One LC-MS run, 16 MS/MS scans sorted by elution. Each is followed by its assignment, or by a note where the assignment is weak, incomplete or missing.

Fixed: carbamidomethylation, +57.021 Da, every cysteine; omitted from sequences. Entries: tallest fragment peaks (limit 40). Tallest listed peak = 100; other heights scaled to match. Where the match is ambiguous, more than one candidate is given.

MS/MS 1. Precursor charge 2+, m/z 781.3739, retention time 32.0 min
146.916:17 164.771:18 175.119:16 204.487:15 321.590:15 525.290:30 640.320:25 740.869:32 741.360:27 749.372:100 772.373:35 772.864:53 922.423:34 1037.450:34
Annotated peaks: 175.119 y1 | 922.423 y8 | 1037.450 y9 | 525.290 b4 | 640.320 b5 | 741.360 b6 | 749.372 p-64^2 | 772.373 p-18^2 | 772.864 p-17^2
Putative peptide: RRPDDTPETM[+15.9949]TAR
Match confidence: good, 90%
PTMs: oxidation on M10
Precursor error: +1.1 ppm
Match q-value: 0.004

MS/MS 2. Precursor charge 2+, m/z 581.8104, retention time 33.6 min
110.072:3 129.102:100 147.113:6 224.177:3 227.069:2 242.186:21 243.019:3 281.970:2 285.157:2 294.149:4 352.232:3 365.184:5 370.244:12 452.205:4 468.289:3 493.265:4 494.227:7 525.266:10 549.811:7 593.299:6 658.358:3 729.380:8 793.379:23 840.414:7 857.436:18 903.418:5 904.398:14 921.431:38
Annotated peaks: 147.113 y1 | 294.149 y2 | 365.184 y3 | 494.227 y4 | 593.299 y5 | 793.379 y7 | 921.431 y8 | 525.266 y9^2 | 242.186 b2 | 370.244 b3 | 129.102 y1-18 | 729.380 y7-64 | 857.436 y8-64 | 903.418 y8-18 | 904.398 y8-17 | 493.265 y9-64^2 | 224.177 b2-18 | 352.232 b3-18 | 549.811 p-64^2
Putative peptide: IKQAEVEAM[+15.9949]K
Match confidence: firm, 99%
PTMs: oxidation on M9
Precursor error: -0.1 ppm
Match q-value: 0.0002

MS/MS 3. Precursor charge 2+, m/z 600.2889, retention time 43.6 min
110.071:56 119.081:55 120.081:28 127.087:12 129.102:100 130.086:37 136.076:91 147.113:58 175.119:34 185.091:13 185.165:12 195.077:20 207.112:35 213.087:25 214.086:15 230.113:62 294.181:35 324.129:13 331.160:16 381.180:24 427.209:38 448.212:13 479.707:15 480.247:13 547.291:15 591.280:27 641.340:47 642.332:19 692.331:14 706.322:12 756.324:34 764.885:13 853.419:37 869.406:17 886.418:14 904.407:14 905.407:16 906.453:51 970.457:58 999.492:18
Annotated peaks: 147.113 y1 | 381.180 y3 | 480.247 y4 | 756.324 y6 | 869.406 y7 | 970.457 y8 | 230.113 b2 | 331.160 b3 | 591.280 b5 | 129.102 y1-18 | 130.086 y1-17 | 692.331 y6-64 | 906.453 y8-64 | 213.087 b2-17
Putative peptide: TQTLM[+15.9949]EVSM[+15.9949]K
Match confidence: firm, 99%
PTMs: oxidation on M5 and oxidation on M9
Precursor error: +4.9 ppm
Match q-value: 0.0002

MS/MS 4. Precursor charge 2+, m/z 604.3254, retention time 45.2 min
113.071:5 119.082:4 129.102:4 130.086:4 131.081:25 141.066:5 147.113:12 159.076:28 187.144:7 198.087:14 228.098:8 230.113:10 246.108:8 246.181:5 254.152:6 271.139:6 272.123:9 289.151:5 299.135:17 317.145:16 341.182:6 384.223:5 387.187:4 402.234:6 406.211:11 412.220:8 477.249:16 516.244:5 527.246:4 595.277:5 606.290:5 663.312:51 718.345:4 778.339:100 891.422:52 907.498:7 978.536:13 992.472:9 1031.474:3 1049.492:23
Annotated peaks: 907.498 y8 | 978.536 y9 | 230.113 b2
Putative peptide: TQASFELAGKR
Match confidence: tentative, 60%
Probable second peptide in the scan: ASGTLDGEACVK [z=2] - 147.113 y1 | 159.076 b2 | 246.181 y2 | 317.145 b4 | 406.211 y3 | 477.249 y4 | 606.290 y5 | 663.312 y6 | 778.339 y7 | 891.422 y8 | 992.472 y9 | 1049.492 y10

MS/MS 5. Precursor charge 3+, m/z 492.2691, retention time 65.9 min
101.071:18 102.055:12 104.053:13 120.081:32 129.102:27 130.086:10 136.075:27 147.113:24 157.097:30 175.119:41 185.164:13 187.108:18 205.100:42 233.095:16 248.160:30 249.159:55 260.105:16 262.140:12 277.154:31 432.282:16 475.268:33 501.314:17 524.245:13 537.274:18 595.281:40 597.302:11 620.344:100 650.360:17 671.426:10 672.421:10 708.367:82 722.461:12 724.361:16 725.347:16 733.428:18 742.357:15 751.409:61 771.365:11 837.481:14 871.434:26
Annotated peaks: 147.113 y1 | 248.160 y2 | 432.282 y4 | 620.344 y6 | 733.428 y7 | 129.102 y1-18 | 130.086 y1-17 | 120.081 b2-18^2 | 724.361 b6-18 | 725.347 b6-17 | 101.071 a1 | 260.105 int GMA | 102.055 immonium E | 104.053 immonium M
Putative peptide: QKIEDQIGMAITK
Match confidence: good, 90%
PTMs: none
Precursor error: -0.4 ppm
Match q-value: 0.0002

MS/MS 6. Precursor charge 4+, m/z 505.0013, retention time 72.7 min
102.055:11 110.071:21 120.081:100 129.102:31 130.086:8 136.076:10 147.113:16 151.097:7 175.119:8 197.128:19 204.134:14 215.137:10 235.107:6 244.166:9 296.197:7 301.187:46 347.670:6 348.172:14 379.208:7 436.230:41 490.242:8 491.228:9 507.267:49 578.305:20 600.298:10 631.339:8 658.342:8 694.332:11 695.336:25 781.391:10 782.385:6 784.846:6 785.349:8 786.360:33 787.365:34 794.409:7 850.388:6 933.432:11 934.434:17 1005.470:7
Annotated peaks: 147.113 y1 | 204.134 y2 | 301.187 y3 | 151.097 y3^2 | 658.342 y6 | 129.102 y1-18 | 130.086 y1-17 | 490.242 b4-18 | 491.228 b4-17 | 850.388 b13-17^2 | 102.055 immonium E | 110.071 immonium H | 120.081 immonium F | 136.076 immonium Y
Putative peptide: QIEHFFEHYKDLEPGK
Match confidence: good, 90%
PTMs: none
Precursor error: +1.0 ppm
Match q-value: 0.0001
Probable second peptide in the scan: KNEEVADFAAGFGR [z=3] - 175.119 y1 | 379.208 y3 | 436.230 y4 | 507.267 y5 | 578.305 y6 | 600.298 b5 | 786.360 b7 | 933.432 b8

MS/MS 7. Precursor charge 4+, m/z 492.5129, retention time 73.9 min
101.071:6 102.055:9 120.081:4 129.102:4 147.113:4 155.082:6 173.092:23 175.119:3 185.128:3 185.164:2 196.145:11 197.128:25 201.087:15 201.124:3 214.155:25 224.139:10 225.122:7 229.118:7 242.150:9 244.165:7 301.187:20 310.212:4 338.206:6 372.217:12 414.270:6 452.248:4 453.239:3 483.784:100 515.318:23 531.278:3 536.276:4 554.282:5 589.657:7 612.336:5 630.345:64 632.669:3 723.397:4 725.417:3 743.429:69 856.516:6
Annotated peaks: 175.119 y1 | 589.657 y14^3 | 632.669 y15^3 | 201.087 b2 | 173.092 a2 | 101.071 immonium Q | 102.055 immonium E
Putative peptide: AEVQRDQEELDRLLPR
Match confidence: tentative, 60%
Probable second peptide in the scan: QLLDTLGPK [z=2] - 147.113 y1 | 242.150 b2 | 244.165 y2 | 301.187 y3 | 414.270 y4 | 515.318 y5 | 630.345 y6 | 743.429 y7 | 856.516 y8

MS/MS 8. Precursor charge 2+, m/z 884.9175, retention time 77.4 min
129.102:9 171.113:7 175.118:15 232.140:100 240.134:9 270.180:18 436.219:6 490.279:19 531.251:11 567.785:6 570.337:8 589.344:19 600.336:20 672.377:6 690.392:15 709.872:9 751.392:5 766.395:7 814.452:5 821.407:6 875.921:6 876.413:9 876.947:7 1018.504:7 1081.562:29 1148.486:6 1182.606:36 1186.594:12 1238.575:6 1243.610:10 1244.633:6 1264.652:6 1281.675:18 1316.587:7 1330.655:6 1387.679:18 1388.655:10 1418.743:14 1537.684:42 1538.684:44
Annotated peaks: 175.118 y1 | 232.140 y2 | 531.251 y5 | 436.219 b4 | 1238.575 b12 | 1537.684 b15 | 1148.486 y11-17 | 1316.587 y13-17 | 1538.684 b15 iso1
Putative peptide: [-17.0265]-QPLNPACGGGFRPSDGR
Match confidence: good, 90%
PTMs: cyclisation to pyroglutamate on the N-terminus
Precursor error: +5.3 ppm
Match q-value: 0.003

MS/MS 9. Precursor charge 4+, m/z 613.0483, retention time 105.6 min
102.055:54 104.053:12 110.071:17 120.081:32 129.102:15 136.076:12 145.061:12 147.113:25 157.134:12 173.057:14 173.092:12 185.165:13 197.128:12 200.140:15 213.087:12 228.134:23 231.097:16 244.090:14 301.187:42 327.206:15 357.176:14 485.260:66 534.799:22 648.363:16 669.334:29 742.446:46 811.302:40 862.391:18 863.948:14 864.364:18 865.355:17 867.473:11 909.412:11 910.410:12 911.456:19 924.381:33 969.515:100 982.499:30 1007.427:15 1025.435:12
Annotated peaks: 147.113 y1 | 301.187 y3 | 969.515 y9 | 485.260 y9^2 | 534.799 y10^2 | 129.102 y1-18 | 1007.427 b9-17 | 669.334 int PSHSLF | 102.055 immonium E | 110.071 immonium H | 120.081 immonium F
Putative peptide: NGGWHEELTEDLVPSHSLFPGK
Match confidence: tentative, 60%

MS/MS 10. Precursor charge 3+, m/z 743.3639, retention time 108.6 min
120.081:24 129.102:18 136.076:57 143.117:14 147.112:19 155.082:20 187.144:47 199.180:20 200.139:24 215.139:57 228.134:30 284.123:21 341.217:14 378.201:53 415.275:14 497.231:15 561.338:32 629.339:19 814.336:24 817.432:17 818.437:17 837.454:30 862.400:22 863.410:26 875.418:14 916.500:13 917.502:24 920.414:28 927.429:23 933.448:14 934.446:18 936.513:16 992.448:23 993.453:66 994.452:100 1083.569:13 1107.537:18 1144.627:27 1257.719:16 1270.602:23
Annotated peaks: 147.112 y1 | 814.336 y6 | 927.429 y7 | 129.102 y1-18 | 862.400 y16-17^2 | 120.081 immonium F | 136.076 immonium Y
Putative peptide: TSEVAFPGGVDAAVLYQESCK
Match confidence: tentative, 60%

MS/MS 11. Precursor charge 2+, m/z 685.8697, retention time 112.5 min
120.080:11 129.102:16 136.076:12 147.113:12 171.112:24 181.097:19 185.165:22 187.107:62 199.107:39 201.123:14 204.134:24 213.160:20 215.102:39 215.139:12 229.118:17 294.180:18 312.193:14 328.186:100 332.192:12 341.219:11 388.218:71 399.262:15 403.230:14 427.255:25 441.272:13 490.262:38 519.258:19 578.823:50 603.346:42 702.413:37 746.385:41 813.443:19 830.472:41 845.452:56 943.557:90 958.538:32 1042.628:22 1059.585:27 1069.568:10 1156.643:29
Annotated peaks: 147.113 y1 | 204.134 y2 | 388.218 y4 | 519.258 y5 | 746.385 y7 | 845.452 y8 | 958.538 y9 | 1059.585 y10 | 1156.643 y11 | 578.823 y11^2 | 215.102 b2 | 129.102 y1-18 | 187.107 a2 | 294.180 int PTI-18 | 312.193 int PTI
Putative peptide: DVPTIVNLMPSGK
Match confidence: firm, 99%
PTMs: none
Precursor error: -2.0 ppm
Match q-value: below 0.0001

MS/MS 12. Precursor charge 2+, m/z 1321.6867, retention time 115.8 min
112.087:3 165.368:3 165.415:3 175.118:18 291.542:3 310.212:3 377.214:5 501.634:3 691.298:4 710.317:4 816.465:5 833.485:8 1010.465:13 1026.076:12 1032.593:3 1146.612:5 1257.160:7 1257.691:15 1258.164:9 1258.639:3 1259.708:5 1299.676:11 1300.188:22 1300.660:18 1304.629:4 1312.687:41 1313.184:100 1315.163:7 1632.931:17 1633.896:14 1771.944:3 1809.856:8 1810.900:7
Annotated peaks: 175.118 y1 | 377.214 y3 | 833.485 y7 | 1032.593 y9 | 1146.612 y10 | 1259.708 y11 | 1632.931 y14 | 1026.076 y17^2 | 1257.160 y21^2 | 691.298 b6 | 1010.465 b8 | 1809.856 b15 | 816.465 y7-17 | 1312.687 p-18^2 | 1313.184 p-17^2 | 310.212 int PLV | 112.087 immonium R-17
Putative peptide: ETMTEVYRPLYLNQAPLVFTTR
Match confidence: good, 90%
PTMs: none
Precursor error: +0.5 ppm
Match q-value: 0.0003

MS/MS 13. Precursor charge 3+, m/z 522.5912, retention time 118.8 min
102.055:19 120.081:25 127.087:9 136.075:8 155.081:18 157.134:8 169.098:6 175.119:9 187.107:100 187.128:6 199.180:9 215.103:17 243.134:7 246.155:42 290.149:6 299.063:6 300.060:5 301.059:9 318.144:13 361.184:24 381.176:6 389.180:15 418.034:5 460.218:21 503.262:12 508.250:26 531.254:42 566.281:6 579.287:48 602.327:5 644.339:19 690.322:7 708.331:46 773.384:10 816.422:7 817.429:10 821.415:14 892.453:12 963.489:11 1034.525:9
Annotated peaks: 175.119 y1 | 246.155 y2 | 361.184 y3 | 508.250 y4 | 579.287 y5 | 290.149 y5^2 | 708.331 y6 | 821.415 y7 | 892.453 y8 | 963.489 y9 | 1034.525 y10 | 215.103 b2 | 690.322 y6-18 | 187.107 a2 | 127.087 int PG-28 | 155.081 int PG | 243.134 int LE | 318.144 int PGY | 389.180 int PGYA | 460.218 int PGYAA | 531.254 int PGYAAA | 102.055 immonium E | 120.081 immonium F | 136.075 immonium Y
Putative peptide: DVPGYAAALEAFDAR
Match confidence: firm, 99%
PTMs: none
Precursor error: -0.3 ppm
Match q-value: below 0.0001

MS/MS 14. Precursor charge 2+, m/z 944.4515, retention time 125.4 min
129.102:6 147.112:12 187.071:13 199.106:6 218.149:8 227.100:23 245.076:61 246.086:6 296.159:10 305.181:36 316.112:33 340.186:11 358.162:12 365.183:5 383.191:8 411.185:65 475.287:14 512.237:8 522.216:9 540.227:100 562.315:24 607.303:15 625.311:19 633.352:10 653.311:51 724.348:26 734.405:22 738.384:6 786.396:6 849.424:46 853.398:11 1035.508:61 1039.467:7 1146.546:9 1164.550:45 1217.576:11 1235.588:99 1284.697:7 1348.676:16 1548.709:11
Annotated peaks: 147.112 y1 | 218.149 y2 | 305.181 y3 | 475.287 y5 | 562.315 y6 | 633.352 y7 | 734.405 y8 | 849.424 y9 | 1035.508 y10 | 1164.550 y11 | 1235.588 y12 | 1348.676 y13 | 296.159 b3 | 411.185 b4 | 540.227 b5 | 653.311 b6 | 724.348 b7 | 853.398 b8 | 1039.467 b9 | 129.102 y1-18 | 1146.546 y11-18 | 1217.576 y12-18 | 522.216 b5-18 | 383.191 a4 | 512.237 a5 | 187.071 int AD | 245.076 int DE | 316.112 int ADE | 358.162 int DEI
Putative peptide: [-17.0265]-QLADEIAEWDTASGLSAK
Match confidence: firm, 99%
PTMs: cyclisation to pyroglutamate on the N-terminus
Precursor error: -0.7 ppm
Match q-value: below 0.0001

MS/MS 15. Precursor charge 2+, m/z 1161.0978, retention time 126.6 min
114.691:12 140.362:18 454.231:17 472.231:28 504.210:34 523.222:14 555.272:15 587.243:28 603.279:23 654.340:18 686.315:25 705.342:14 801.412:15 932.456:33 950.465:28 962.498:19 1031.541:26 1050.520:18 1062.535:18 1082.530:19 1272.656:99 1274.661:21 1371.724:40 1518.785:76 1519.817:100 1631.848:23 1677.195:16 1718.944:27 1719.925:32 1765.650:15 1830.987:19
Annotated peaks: 1062.535 y9 | 1272.656 y11 | 1371.724 y12 | 1518.785 y13 | 504.210 b5 | 603.279 b6 | 950.465 b9 | 932.456 b9-18
Putative peptide: MSADVVSIFVLPPTMTELQSR
Match confidence: good, 90%
PTMs: none
Precursor error: +0.2 ppm
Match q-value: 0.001

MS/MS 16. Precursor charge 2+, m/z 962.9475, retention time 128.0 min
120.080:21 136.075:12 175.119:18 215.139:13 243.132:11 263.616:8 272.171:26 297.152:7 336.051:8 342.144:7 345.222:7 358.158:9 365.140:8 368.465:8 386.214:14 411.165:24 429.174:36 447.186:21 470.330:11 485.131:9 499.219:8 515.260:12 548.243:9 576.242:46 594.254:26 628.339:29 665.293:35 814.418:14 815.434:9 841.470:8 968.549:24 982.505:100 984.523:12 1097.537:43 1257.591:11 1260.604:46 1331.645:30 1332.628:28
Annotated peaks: 175.119 y1 | 272.171 y2 | 386.214 y3 | 515.260 y4 | 628.339 y5 | 814.418 y6 | 982.505 y8 | 1097.537 y9 | 1260.604 y10 | 1331.645 y11 | 447.186 b4 | 594.254 b5 | 665.293 b6 | 429.174 b4-18 | 576.242 b5-18 | 215.139 int IE-28 | 243.132 int IE | 120.080 immonium F | 136.075 immonium Y
Putative peptide: [-17.0265]-QFSTFAYDPAWIENPR
Match confidence: firm, 99%
PTMs: cyclisation to pyroglutamate on the N-terminus
Precursor error: +0.7 ppm
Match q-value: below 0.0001

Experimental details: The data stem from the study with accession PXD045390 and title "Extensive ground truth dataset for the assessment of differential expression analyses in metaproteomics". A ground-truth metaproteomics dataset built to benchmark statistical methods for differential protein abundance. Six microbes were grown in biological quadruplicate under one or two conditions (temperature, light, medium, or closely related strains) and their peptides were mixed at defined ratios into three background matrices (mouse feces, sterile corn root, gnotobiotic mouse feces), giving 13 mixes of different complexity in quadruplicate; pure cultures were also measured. For digestion, trypsin was used. MS2 spectra: HCD, acquired on Orbitrap Exploris 480.